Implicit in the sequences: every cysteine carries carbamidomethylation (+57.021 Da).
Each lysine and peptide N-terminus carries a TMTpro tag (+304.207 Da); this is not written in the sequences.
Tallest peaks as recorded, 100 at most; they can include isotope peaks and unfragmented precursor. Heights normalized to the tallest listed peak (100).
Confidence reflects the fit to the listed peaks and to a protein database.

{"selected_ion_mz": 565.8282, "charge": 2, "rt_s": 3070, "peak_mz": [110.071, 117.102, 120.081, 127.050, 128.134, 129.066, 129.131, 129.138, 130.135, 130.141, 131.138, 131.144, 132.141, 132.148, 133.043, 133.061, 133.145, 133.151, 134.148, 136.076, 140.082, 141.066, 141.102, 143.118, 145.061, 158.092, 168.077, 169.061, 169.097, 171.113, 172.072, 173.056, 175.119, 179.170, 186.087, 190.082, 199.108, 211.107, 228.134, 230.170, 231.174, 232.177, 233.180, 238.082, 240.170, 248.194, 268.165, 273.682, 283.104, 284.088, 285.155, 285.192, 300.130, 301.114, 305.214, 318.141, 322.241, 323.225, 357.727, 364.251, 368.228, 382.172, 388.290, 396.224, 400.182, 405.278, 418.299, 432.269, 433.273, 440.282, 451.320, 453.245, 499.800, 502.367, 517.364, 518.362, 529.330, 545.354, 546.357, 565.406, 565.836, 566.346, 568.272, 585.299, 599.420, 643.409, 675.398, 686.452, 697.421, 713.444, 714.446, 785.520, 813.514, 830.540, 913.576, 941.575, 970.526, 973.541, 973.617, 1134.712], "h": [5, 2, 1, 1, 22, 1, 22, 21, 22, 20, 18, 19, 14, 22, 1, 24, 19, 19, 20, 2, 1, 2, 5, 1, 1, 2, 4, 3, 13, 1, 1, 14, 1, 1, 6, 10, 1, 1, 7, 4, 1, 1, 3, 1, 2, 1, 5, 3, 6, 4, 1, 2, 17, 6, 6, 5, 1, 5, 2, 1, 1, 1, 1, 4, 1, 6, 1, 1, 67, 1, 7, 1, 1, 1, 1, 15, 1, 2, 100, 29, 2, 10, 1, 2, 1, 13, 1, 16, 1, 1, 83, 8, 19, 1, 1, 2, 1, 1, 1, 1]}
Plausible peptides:
1) QIPAVQGN [0.99]
Molecular formula: C43[13C]7H84N12[15N]2O15
Precursor mass error: +0.2 ppm
Share of listed intensity explained: 82%
Bonds covered: 6 of 7
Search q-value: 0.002
From protein: Solute carrier family 15 member 2 (Slc15a2, Q63424)
Protein positions: 711-718
Precursor neutral mass: 1129.642 Da
Residues whose order the peaks leave open: G7-N8
Assigned peaks: 128.13: reporter | 129.13: reporter | 129.14: reporter | 130.14: reporter | 130.14: reporter | 131.14: reporter | 131.14: reporter | 132.14: reporter | 132.15: reporter | 133.15: reporter | 133.15: reporter | 134.15: reporter | 141.10: internal PA-CO | 143.12: internal AV-CO | 158.09: internal QG-CO | 169.10: internal PA | 171.11: internal AV | 172.07: y2-H2O | 173.06: y2-NH3 | 186.09: internal QG | 190.08: y2 | 228.13: internal VQ | 268.17: internal PAV | 285.16: internal VQG | 300.13: y3-H2O | 301.11: y3-NH3 | 305.21: intact tag | 318.14: y3 | 396.22: internal PAVQ | 400.18: y4-NH3 | 405.28: a1 | 433.27: b1 | 453.25: internal PAVQG | 518.36: a2 | 529.33: b2-NH3 | 546.36: b2 | 568.27: y6-NH3 | 585.30: y6 | 643.41: b3 | 686.45: a4 | 697.42: b4-NH3 | 714.45: b4 | 785.52: a5 | 813.51: b5 | 913.58: a6 | 941.58: b6

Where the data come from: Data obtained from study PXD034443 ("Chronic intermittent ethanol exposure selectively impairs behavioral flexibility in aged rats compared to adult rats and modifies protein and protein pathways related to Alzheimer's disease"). organism=Rattus norvegicus. Young adult (8 weeks) and aged (70 weeks) rats received ethanol or water by gavage every other day ten times, then were tested for spatial memory and behavioral flexibility. Hippocampal proteomes and phosphoproteomes were compared between ethanol- and water-treated rats within each age group using TMTpro multiplexing, with one plex per age group fractionated into many runs. Sample conditions: material: hippocampus; time: aged (70 weeks old at start); tmt mix: ethanol gavage and water gavage rats; fraction: 23. The sample was digested using trypsin. Data were collected on Q Exactive HF.